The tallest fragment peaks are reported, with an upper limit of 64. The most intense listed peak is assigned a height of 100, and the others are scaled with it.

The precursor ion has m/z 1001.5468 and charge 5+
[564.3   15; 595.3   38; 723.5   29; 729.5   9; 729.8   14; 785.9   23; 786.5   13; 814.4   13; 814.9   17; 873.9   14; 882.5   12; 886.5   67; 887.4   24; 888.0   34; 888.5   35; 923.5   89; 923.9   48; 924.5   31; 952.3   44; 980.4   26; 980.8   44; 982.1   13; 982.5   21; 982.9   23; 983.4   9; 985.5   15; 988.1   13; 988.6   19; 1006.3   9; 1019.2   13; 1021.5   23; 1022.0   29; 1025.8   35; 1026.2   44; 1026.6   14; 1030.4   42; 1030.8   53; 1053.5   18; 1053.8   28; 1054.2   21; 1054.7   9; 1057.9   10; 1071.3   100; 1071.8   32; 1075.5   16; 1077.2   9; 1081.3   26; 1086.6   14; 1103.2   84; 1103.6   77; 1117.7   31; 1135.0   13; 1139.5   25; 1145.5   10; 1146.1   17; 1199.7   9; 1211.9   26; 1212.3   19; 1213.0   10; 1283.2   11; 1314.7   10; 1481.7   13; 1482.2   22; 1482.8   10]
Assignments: 564.3 (b5++) | 595.3 (y3) | 723.5 (y4) | 729.5 (b8++) | 785.9 (b9++) | 814.4 (b10++) | 882.5 (y14++) | 886.5 (y5) | 887.4 (y5 13C) | 888.5 (b11++) | 923.5 (b12++) | 985.5 (y6) | 1021.5 (b14++ or y25+++) | 1030.8 (y17++) | 1053.8 (y26+++) | 1086.6 (y7) | 1145.5 (y29+++) | 1199.7 (y8) | 1314.7 (y9) | 1482.2 (y24++)
Best match: (+304.21)-AFK(+304.21)GDESNLGFAPVPAGSTGK(+304.21)PQAPTGGHDLTVYQGSK(+304.21)
Match confidence: high
Modifications: a TMTpro tag on the N-terminus, a TMTpro tag on K3, a TMTpro tag on K21 and a TMTpro tag on K38 | Error: +0.8 ppm | Explained intensity: 32% | Bond coverage: 16 of 37 | Protein match: Maltose/maltodextrin ABC transporter, substrate binding periplasmic protein MalE (KY5_2223, A0A291Q685) | Stretches of unproven order: A1-D5, E6-N8, P13-V14, P15-K21, P22-A24, P25-H29, G36-K38

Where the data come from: Organism: Streptomyces formicae. Experimental condition: material: whole-cell biomass; medium: SFM agar; time: 5 days growth. Proteins were digested with trypsin. Spectra from Orbitrap Eclipse, fragmentation method CID. The fragment scans are low resolution (about ±0.5 m/z).